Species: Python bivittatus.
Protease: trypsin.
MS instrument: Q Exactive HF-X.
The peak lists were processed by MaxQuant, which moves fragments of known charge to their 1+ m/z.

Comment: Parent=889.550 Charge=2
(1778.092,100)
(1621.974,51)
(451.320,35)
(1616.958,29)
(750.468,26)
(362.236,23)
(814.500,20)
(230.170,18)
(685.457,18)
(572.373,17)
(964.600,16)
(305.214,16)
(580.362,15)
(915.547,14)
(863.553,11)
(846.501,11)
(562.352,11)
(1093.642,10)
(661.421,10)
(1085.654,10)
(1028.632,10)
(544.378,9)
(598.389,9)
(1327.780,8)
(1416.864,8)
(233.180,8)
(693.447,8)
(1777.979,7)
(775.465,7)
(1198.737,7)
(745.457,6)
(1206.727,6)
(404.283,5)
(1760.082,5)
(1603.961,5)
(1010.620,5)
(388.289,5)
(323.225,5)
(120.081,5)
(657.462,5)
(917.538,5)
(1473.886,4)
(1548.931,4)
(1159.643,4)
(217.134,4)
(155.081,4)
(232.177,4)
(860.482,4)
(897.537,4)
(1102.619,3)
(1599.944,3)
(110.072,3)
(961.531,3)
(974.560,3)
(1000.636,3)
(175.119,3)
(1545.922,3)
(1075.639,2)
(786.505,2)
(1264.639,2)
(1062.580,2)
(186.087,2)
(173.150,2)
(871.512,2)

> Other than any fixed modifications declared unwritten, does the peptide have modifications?
Yes, the peptide has a TMTpro tag on the N-terminus and a TMTpro tag on K11.

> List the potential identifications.
* [TMTpro]-GPLLETLGLEK[TMTpro], probability 0.99

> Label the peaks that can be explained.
{"intact tag": 305.214, "b1": 362.236, "y1": 451.320, "a3": 544.378, "y2-H2O": 562.352, "b3": 572.373, "y2": 580.362, "a4": 657.462, "b4": 685.457, "y3": 693.447, "y4": 750.468, "a5": 786.505, "b5": 814.500, "y5": 863.553, "b6-H2O": 897.537, "b6": 915.547, "y6": 964.600, "a7": 1000.636, "b7-H2O": 1010.620, "b7": 1028.632, "y7-H2O": 1075.639, "b8": 1085.654, "y7": 1093.642, "b9": 1198.737, "y8": 1206.727, "b10": 1327.780, "y10": 1416.864, "p": 1778.092}

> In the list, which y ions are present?
y1, y2, y3, y4, y5, y6, y7, y8 and y10.

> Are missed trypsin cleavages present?
None present.

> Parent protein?
non-specific serine/threonine protein kinase (SPEG, A0A9F5IYB1), residues 2193 to 2203.